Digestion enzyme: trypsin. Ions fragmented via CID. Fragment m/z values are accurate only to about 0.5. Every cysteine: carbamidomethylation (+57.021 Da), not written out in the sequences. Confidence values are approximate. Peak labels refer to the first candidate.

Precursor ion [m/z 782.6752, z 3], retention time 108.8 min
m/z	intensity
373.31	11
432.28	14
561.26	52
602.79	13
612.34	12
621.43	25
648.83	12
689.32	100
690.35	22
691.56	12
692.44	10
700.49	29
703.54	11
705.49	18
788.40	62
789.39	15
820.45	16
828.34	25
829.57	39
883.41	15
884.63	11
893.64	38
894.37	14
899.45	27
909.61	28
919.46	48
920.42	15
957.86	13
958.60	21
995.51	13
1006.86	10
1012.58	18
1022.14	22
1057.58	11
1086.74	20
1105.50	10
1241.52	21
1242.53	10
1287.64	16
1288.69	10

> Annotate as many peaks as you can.
432.28 [y3] | 561.26 [y4] | 689.32 [y5] | 788.40 [y6] | 919.46 [y7] | 1105.50 [y8] | 894.37 [b9] | 995.51 [b10] | 1241.52 [b12] | 621.43 [b12(2+)] | 829.57 [b15(2+)] | 893.64 [b16(2+)] | 957.86 [b17(2+)] | 1022.14 [b18(2+)] | 1086.74 [b19(2+)] | 612.34 [b12-H2O(2+)] | 705.49 [b13-H2O(2+)] | 789.39 [y6 isotope] | 920.42 [y7 isotope] | 1242.53 [b12 isotope]

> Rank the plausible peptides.
IGEVHDGDATMDWMVQEQER (firm)